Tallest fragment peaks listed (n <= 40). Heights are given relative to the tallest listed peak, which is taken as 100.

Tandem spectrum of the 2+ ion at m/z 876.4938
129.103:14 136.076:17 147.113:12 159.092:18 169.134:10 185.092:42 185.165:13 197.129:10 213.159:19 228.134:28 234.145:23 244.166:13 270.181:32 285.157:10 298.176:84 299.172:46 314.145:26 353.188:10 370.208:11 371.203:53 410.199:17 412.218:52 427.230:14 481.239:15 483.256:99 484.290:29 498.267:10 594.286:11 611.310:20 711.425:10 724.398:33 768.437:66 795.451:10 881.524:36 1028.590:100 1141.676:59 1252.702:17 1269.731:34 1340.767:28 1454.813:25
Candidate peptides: {"[Acetyl]-AALNAQIFIGNIIHSK": "almost certain, 99%"}
Mods: acetylation on the N-terminus
Error: +0.0 ppm
Matched intensity: 85%
Bonds covered: 12 of 15
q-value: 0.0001
Protein match: Guanine deaminase (PSYICH_LOCUS10509, A0A9P0GC71)
Location: 2-17
Organism: Psylliodes chrysocephalus
Observed mass: 1750.973 Da
Assigned peaks:
147.113 y1+
234.145 y2+
371.203 y3+
484.290 y4+
768.437 y7+
881.524 y8+
1028.590 y9+
1141.676 y10+
1269.731 y11+
1340.767 y12+
1454.813 y13+
185.092 b2+
298.176 b3+
412.218 b4+
483.256 b5+
611.310 b6+
724.398 b7+
129.103 y1-H2O+
1252.702 y11-NH3+
594.286 b6-NH3+
270.181 a3+
228.134 internal LN
285.157 internal IGN
299.172 internal ALN
314.145 internal NAQ
370.208 internal ALNA
427.230 internal LNAQ

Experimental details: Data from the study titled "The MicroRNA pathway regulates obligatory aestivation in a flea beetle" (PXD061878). The specimen is from Psylliodes chrysocephalus. Experimental condition: material: whole body, adult females (pool of 4). The protease here was trypsin. Setup: Q Exactive, HCD.